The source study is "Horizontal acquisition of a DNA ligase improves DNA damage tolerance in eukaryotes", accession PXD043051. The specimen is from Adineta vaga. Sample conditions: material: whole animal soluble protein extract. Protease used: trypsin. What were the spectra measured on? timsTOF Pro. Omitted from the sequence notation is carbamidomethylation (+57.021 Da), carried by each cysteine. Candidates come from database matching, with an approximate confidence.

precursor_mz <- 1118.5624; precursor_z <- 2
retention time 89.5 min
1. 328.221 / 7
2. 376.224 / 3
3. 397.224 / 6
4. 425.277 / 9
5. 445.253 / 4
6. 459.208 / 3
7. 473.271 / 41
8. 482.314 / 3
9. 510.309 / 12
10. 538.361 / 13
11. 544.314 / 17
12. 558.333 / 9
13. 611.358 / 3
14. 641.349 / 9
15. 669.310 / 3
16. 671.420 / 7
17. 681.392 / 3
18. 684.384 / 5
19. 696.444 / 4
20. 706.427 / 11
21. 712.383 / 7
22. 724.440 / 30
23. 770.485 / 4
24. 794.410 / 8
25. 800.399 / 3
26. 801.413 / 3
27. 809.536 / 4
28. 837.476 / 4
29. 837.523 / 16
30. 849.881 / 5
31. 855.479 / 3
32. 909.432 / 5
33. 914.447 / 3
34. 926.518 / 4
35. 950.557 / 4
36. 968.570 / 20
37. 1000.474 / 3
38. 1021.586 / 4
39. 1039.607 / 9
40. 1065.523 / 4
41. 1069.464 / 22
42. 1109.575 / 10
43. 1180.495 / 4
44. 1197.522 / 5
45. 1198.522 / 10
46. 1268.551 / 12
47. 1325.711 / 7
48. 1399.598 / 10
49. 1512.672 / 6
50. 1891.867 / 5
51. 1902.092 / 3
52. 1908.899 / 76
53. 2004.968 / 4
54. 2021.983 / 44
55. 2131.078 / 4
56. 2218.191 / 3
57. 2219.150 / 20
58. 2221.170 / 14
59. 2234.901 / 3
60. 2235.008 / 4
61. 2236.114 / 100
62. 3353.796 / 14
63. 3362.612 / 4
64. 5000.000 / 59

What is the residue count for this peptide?
20 residues in total.

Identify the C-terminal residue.
That is lysine (K).

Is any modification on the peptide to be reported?
Negative.

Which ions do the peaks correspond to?
328.221  b3
376.224  y4
397.224  internal PIW
425.277  b4
473.271  y5
510.309  internal LPIW
538.361  b5
544.314  y6
641.349  internal PIWLM
696.444  a6
706.427  b6-H2O
712.383  internal PIWLMA
724.440  b6
794.410  y8
837.523  b7
849.881  y15++
909.432  y9
950.557  b8-H2O
968.570  b8
1021.586  b9-H2O
1039.607  b9
1069.464  y10
1180.495  y11-NH3
1197.522  y11
1268.551  y12
1399.598  y13
1512.672  y14
1891.867  y17-NH3
1908.899  y17
2004.968  y18-NH3
2021.983  y18
2236.114  prec

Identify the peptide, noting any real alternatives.
TLLPIWLMAQCDSYAPAASK (near certain)